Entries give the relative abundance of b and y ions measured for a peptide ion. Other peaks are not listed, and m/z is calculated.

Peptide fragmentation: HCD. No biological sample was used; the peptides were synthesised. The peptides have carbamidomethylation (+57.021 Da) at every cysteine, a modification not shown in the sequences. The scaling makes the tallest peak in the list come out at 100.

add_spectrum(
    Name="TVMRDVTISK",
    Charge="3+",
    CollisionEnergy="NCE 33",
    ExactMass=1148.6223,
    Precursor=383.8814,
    ms2={147.113: (100, "y1"), 201.123: (39, "b2"), 234.145: (96, "y2"), 302.150: (11, "b5(2+)"), 347.229: (12, "y3"), 402.208: (4, "b7(2+)"), 448.277: (9, "y4"), 475.260: (45, "y8(2+)"), 524.795: (17, "y9(2+)"), 603.292: (79, "b5"), 702.360: (27, "b6"), 803.408: (20, "b7")}
)

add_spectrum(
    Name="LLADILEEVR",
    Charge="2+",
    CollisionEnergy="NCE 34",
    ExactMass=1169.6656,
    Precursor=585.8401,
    ms2={175.119: (44, "y1"), 227.175: (79, "b2"), 274.187: (11, "y2"), 298.213: (7, "b3"), 413.239: (16, "b4"), 532.273: (21, "y4"), 645.357: (30, "y5"), 758.441: (22, "y6"), 873.468: (32, "y7"), 944.505: (100, "y8"), 1057.589: (15, "y9")}
)

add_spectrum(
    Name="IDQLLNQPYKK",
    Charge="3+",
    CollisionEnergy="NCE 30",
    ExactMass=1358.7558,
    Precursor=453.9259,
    ms2={147.113: (41, "y1"), 229.118: (38, "b2"), 268.166: (8, "y4(2+)"), 275.208: (26, "y2"), 357.177: (82, "b3"), 389.216: (41, "y6(2+)"), 438.271: (11, "y3"), 445.758: (29, "y7(2+)"), 470.261: (22, "b4"), 502.300: (33, "y8(2+)"), 535.324: (100, "y4"), 566.330: (25, "y9(2+)"), 583.345: (3, "b5"), 623.843: (80, "y10(2+)"), 663.382: (9, "y5"), 697.388: (3, "b6"), 777.425: (66, "y6"), 890.509: (70, "y7"), 1003.594: (38, "y8")}
)

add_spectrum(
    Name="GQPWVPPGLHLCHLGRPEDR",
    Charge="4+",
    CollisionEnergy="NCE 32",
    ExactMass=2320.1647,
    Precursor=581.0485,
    ms2={175.119: (9, "y1"), 186.087: (12, "b2"), 283.140: (1, "b3"), 290.146: (2, "y2"), 463.898: (3, "y11(3+)"), 490.257: (1, "y8(2+)"), 516.241: (1, "y4"), 520.600: (1, "y13(3+)"), 535.283: (10, "b10(2+)"), 552.951: (16, "y14(3+)"), 570.272: (3, "y9(2+)"), 585.302: (100, "y15(3+)"), 618.325: (7, "y16(3+)"), 626.814: (5, "y10(2+)"), 695.344: (4, "y11(2+)"), 780.397: (4, "y13(2+)"), 828.923: (22, "y14(2+)"), 877.449: (32, "y15(2+)"), 926.984: (7, "y16(2+)")}
)

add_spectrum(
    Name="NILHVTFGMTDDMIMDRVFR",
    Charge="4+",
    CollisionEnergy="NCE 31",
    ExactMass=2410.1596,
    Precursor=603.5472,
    ms2={175.119: (18, "y1"), 228.134: (15, "b2"), 289.176: (13, "b5(2+)"), 289.182: (13, "y4(2+)"), 412.216: (4, "y6(2+)"), 468.758: (9, "y7(2+)"), 478.277: (14, "b4"), 534.278: (55, "y8(2+)"), 577.346: (22, "b5"), 577.357: (22, "y4"), 591.792: (62, "y9(2+)"), 649.305: (63, "y10(2+)"), 678.393: (13, "b6"), 699.829: (100, "y11(2+)"), 765.349: (22, "y12(2+)"), 766.380: (12, "y19(3+)"), 793.860: (46, "y13(2+)"), 867.394: (13, "y14(2+)"), 882.483: (26, "b8"), 917.912: (24, "b16(2+)"), 917.918: (24, "y15(2+)"), 967.452: (19, "y16(2+)"), 1013.524: (5, "b9")}
)

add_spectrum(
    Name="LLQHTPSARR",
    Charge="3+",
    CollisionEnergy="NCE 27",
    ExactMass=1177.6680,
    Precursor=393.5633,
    ms2={175.119: (9, "y1"), 227.175: (11, "b2"), 293.675: (7, "y5(2+)"), 344.198: (20, "y6(2+)"), 355.234: (2, "b3"), 412.728: (45, "y7(2+)"), 476.757: (100, "y8(2+)"), 489.289: (1, "y4"), 492.293: (1, "b4"), 502.785: (1, "b9(2+)"), 533.299: (51, "y9(2+)"), 586.342: (15, "y5"), 593.341: (1, "b5"), 687.390: (5, "y6"), 824.449: (1, "y7")}
)

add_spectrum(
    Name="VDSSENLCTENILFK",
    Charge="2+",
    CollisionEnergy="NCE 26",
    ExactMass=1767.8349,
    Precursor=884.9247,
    ms2={147.113: (15, "y1"), 215.103: (16, "b2"), 294.181: (35, "y2"), 302.135: (8, "b3"), 389.167: (3, "b4"), 407.265: (35, "y3"), 512.760: (1, "y8(2+)"), 518.209: (7, "b5"), 520.349: (7, "y4"), 569.302: (1, "y9(2+)"), 626.324: (1, "y10(2+)"), 632.252: (10, "b6"), 634.392: (14, "y5"), 690.845: (2, "y11(2+)"), 734.361: (2, "y12(2+)"), 745.336: (18, "b7"), 763.435: (13, "y6"), 777.877: (5, "y13(2+)"), 835.391: (1, "y14(2+)"), 864.483: (36, "y7"), 905.367: (3, "b8"), 1024.513: (100, "y8"), 1135.457: (1, "b10"), 1137.597: (32, "y9"), 1249.500: (3, "b11"), 1251.640: (38, "y10"), 1362.584: (8, "b12"), 1380.683: (13, "y11"), 1467.715: (6, "y12"), 1475.668: (2, "b13"), 1554.747: (6, "y13"), 1622.737: (1, "b14"), 1669.774: (2, "y14")}
)

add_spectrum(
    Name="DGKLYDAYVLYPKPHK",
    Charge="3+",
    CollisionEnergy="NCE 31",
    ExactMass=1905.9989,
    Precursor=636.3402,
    ms2={147.113: (23, "y1"), 284.172: (6, "y2"), 301.151: (8, "b3"), 303.690: (18, "y5(2+)"), 381.224: (66, "y3"), 385.221: (13, "y6(2+)"), 414.235: (20, "b4"), 463.716: (13, "b8(2+)"), 491.298: (7, "y8(2+)"), 509.319: (8, "y4"), 513.251: (7, "b9(2+)"), 577.298: (11, "b5"), 606.372: (100, "y5"), 665.861: (11, "y11(2+)"), 692.325: (12, "b6"), 747.393: (20, "y12(2+)"), 763.362: (48, "b7"), 769.436: (47, "y6"), 803.935: (11, "y13(2+)"), 882.520: (51, "y7"), 926.425: (56, "b8"), 981.588: (17, "y8"), 1025.494: (30, "b9"), 1138.578: (16, "b10")}
)

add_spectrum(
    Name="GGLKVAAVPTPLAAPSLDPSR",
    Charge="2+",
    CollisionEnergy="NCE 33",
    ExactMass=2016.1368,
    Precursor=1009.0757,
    ms2={175.119: (5, "y1"), 228.134: (4, "b3"), 356.229: (10, "b4"), 359.204: (97, "y3"), 455.298: (30, "b5"), 474.231: (2, "y4"), 526.335: (22, "b6"), 562.309: (1, "y11(2+)"), 587.315: (1, "y5"), 597.372: (31, "b7"), 696.440: (34, "b8"), 771.400: (7, "y7"), 793.493: (1, "b9"), 842.437: (3, "y8"), 894.541: (1, "b10"), 913.474: (2, "y9"), 1026.558: (1, "y10"), 1123.611: (7, "y11"), 1224.658: (2, "y12"), 1246.752: (1, "b14"), 1321.711: (100, "y13"), 1420.779: (10, "y14"), 1491.817: (10, "y15"), 1562.854: (12, "y16"), 1658.948: (1, "b18"), 1661.922: (4, "y17")}
)

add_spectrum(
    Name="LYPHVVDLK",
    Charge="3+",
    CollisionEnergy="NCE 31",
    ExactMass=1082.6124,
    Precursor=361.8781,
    ms2={147.113: (52, "y1"), 256.137: (1, "b4(2+)"), 260.197: (100, "y2"), 277.155: (3, "b2"), 305.671: (1, "b5(2+)"), 355.713: (24, "y6(2+)"), 374.207: (1, "b3"), 375.224: (11, "y3"), 404.240: (11, "y7(2+)"), 469.261: (2, "b8(2+)"), 474.292: (13, "y4"), 485.771: (1, "y8(2+)"), 511.266: (1, "b4"), 573.361: (18, "y5"), 610.335: (1, "b5"), 710.420: (10, "y6"), 807.472: (2, "y7"), 824.430: (1, "b7")}
)

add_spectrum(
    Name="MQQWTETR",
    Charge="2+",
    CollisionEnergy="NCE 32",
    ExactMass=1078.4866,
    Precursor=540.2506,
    ms2={175.119: (7, "y1"), 253.632: (1, "y4(2+)"), 260.106: (42, "b2"), 276.167: (25, "y2"), 346.672: (1, "y5(2+)"), 388.165: (13, "b3"), 405.209: (12, "y3"), 410.701: (1, "y6(2+)"), 474.730: (1, "y7(2+)"), 506.257: (34, "y4"), 574.244: (2, "b4"), 675.292: (3, "b5"), 692.336: (58, "y5"), 820.395: (100, "y6"), 948.453: (12, "y7")}
)

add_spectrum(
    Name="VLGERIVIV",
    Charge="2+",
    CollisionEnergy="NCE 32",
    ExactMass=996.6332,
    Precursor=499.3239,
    ms2={118.086: (11, "y1"), 213.160: (15, "b2"), 231.170: (12, "y2"), 270.181: (1, "b3"), 278.166: (1, "b5(2+)"), 334.708: (5, "b6(2+)"), 384.242: (2, "b7(2+)"), 449.790: (1, "y8(2+)"), 555.325: (15, "b5"), 599.424: (3, "y5"), 668.409: (31, "b6"), 728.466: (2, "y6"), 767.477: (52, "b7"), 785.488: (100, "y7"), 880.561: (17, "b8"), 898.572: (24, "y8")}
)